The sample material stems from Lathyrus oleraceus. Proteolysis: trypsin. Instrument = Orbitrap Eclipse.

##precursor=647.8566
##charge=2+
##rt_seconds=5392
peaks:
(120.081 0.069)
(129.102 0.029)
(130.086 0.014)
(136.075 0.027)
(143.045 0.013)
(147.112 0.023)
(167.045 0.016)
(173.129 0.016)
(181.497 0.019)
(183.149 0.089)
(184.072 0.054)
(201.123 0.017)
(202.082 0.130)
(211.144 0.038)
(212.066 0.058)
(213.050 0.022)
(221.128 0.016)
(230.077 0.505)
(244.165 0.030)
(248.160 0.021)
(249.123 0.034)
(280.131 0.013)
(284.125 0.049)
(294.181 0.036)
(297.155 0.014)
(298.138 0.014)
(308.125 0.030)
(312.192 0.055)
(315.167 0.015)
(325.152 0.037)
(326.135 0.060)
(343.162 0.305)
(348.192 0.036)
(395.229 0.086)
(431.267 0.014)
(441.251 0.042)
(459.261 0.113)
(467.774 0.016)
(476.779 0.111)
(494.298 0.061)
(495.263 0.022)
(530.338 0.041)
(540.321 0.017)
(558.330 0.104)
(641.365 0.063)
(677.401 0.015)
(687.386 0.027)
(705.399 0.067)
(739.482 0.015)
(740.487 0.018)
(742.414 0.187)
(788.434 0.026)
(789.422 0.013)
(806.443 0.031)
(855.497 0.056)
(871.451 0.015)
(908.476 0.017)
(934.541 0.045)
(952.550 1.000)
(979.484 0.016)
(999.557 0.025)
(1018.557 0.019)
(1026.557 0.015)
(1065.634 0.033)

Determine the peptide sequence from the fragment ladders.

With m/z 647.8566 and charge 2+, the precursor has a neutral mass of 1293.699 Da.

The y series goes from the C-terminus, and its starting value is water plus a proton (19.018):
y1 147.112: +128.094 = K
y2 248.160: +101.048 = T
y3 395.229: +147.069 = F
y4 494.298: +99.069 = V
y5 641.365: +147.067 = F
y6 742.414: +101.049 = T
y7 855.497: +113.083 = L/I
y8 952.550: +97.053 = P
y9 1065.634: +113.084 = L/I
The last y ion falls 229.07 short of MH+, which corresponds to possibly D + N (order not shown)

From the N-terminus, the b series, with one proton (1.007) as its origin:
b2 230.077: +229.070 = possibly D + N (order not shown)
b3 343.162: +113.085 = L/I

These singly charged ions give only part of the sequence: <229.070>LPLTFVFTK. Each L may be isoleucine.

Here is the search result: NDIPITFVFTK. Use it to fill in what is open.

- ND: calculated 229.070, observed 229.070
The peptide's calculated mass is 1293.697 Da.

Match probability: 0.99
Assignments: {"F immonium": 120.081, "y1-18": 129.102, "y1-17": 130.086, "y1": 147.112, "int(IP-28)": 183.149, "a2": 202.082, "int(IP)": 211.144, "b2-18": 212.066, "b2-17": 213.050, "int(TF-28)": 221.128, "b2": 230.077, "y2": 248.160, "int(TF)": 249.123, "int(PIT-18)": 294.181, "int(PIT)": 312.192, "a3": 315.167, "b3-18": 325.152, "b3-17": 326.135, "b3": 343.162, "int(TFV)": 348.192, "y3": 395.229, "int(PITF)": 459.261, "y8-18^2+": 467.774, "y8^2+": 476.779, "y4": 494.298, "int(TFVF)": 495.263, "int(PITFV)": 558.330, "y5": 641.365, "int(PITFVF)": 705.399, "y6": 742.414, "y7": 855.497, "y8-18": 934.541, "y8": 952.550, "y9": 1065.634}